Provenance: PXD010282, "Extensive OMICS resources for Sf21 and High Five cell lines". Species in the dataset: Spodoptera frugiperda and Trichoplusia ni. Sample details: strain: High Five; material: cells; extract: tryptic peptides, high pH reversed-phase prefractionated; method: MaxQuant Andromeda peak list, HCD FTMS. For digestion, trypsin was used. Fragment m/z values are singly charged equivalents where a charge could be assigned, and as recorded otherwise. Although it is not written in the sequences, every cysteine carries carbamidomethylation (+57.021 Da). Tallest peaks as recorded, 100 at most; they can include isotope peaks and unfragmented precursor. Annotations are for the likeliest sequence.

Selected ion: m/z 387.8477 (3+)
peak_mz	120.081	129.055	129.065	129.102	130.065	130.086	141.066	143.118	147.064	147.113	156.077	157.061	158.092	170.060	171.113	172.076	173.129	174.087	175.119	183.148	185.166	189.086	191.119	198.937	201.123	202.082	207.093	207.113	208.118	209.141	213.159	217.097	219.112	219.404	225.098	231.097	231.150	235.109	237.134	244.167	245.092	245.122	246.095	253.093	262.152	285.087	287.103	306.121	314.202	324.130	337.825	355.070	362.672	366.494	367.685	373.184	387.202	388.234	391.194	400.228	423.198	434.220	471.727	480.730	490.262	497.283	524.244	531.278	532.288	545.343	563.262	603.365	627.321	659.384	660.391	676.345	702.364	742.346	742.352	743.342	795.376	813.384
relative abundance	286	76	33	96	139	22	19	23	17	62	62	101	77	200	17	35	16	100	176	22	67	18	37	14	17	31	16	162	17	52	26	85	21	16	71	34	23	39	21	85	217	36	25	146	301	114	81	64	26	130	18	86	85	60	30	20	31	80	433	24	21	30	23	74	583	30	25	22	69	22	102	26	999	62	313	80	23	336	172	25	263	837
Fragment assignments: {"175.12": "y1 +R", "262.15": "y2 +S", "391.19": "y3 +E", "490.26": "y4 +V", "627.32": "y5 +H", "742.35": "y6 +D", "813.38": "y7 +A", "480.73": "y8^2+ +F", "524.24": "y9^2+ +S", "202.08": "b2 +NS", "158.09": "y1-NH3", "245.12": "y2-NH3", "373.18": "y3-H2O", "362.67": "y6-H2O^2+", "795.38": "y7-H2O", "471.73": "y8-H2O^2+", "174.09": "a2", "191.12": "internal FA-CO", "207.11": "internal SF-CO", "209.14": "internal HV-CO", "217.10": "internal SF-H2O", "219.11": "internal FA", "225.10": "internal DH-CO", "235.11": "internal SF", "237.13": "internal HV", "253.09": "internal DH", "324.13": "internal ADH", "423.20": "internal ADHV", "120.08": "immonium F", "208.12": "internal SF-CO M+1"}
Peptide: NSFADHVESR, high
Molecular formula: C48H72N16O18
Protein match: Gem-associated protein 5-like (LOC113507272, A0A7E5WYK4)
Residues: 1208-1217
Neutral mass: 1160.521 Da
Residues whose order the peaks leave open: none